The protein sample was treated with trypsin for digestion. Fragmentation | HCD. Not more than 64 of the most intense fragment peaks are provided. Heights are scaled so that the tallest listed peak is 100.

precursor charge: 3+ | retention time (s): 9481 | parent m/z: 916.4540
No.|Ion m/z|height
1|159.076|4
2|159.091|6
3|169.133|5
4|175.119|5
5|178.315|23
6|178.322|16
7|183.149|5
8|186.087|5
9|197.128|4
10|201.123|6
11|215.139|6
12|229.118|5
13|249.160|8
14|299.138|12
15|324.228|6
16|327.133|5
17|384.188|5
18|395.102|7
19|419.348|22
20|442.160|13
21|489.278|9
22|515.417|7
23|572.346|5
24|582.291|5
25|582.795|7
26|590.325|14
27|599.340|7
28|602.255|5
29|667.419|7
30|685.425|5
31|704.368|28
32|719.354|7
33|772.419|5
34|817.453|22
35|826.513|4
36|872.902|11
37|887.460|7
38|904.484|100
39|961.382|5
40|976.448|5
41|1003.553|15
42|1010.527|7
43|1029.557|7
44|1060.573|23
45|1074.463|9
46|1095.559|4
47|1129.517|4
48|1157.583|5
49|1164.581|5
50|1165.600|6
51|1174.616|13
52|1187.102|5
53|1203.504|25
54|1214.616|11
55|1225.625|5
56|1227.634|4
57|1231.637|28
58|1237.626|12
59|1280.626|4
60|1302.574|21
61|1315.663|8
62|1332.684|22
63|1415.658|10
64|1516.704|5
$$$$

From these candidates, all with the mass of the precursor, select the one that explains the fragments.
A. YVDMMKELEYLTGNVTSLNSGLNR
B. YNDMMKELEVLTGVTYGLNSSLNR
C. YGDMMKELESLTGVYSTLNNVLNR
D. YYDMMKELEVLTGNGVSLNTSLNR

D, i.e. YYDMMKELEVLTGNGVSLNTSLNR. Looking at matched b and y ions, we get 8 for A, 2 for B, 1 for C and 21 for D.

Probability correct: 99%
Interpreted peaks: 175.119 [y1], 489.278 [y4], 590.325 [y5], 704.368 [y6], 817.453 [y7], 904.484 [y8], 1003.553 [y9], 1060.573 [y10], 1174.616 [y11], 1231.637 [y12], 1332.684 [y13], 327.133 [b2], 442.160 [b3], 961.382 [b7], 1074.463 [b8], 1203.504 [b9], 602.255 [b9 2+], 1302.574 [b10], 1415.658 [b11], 1516.704 [b12], 872.902 [b15 2+], 887.460 [y8-NH3], 1157.583 [y11-NH3], 1214.616 [y12-NH3], 1315.663 [y13-NH3], 299.138 [a2], 159.076 [int. TG], 197.128 [int. LT-H2O], 201.123 [int. SL], 215.139 [int. LT], 229.118 [int. EV]